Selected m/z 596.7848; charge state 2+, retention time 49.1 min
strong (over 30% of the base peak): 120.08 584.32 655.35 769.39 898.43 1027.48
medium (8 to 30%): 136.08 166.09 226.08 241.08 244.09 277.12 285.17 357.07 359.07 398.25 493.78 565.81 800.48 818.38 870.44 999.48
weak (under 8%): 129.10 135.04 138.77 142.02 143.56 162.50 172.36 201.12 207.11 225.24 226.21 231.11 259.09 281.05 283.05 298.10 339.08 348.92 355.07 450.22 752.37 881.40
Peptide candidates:
#1 RQLGEANEEF: 0.99
Mass error: +2.5 ppm | Intensity explained: 72% | Bond coverage: 7 of 9 | Source protein: Lipid droplet-regulating VLDL assembly factor AUP1 (AUP1, Q9Y679) | Protein positions: 231-240 | Observed mass: 1191.555 Da | Residues the ladder does not order: R1-Q2, G4-E5
Peak identities: 120.08 immonium F, 166.09 y1, 226.08 internal-NE-H2O, 241.08 internal-EE-H2O, 244.09 internal-NE, 259.09 internal-EE, 277.12 y2-H2O, 285.17 b2, 398.25 b3, 584.32 b5, 655.35 b6, 752.37 b7-NH3, 769.39 b7, 870.44 a8, 881.40 b8-NH3, 898.43 b8, 999.48 a9, 1027.48 b9

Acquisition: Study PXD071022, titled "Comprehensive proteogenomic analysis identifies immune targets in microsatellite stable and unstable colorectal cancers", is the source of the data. Organism(s): Homo sapiens. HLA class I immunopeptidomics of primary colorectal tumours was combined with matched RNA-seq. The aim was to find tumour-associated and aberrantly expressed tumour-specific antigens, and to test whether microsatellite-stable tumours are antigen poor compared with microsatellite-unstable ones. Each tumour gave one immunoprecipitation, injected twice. Was there a digestion step? No, the peptides were measured without protease treatment. The mass spectrometer used for acquisition was Orbitrap Ascend.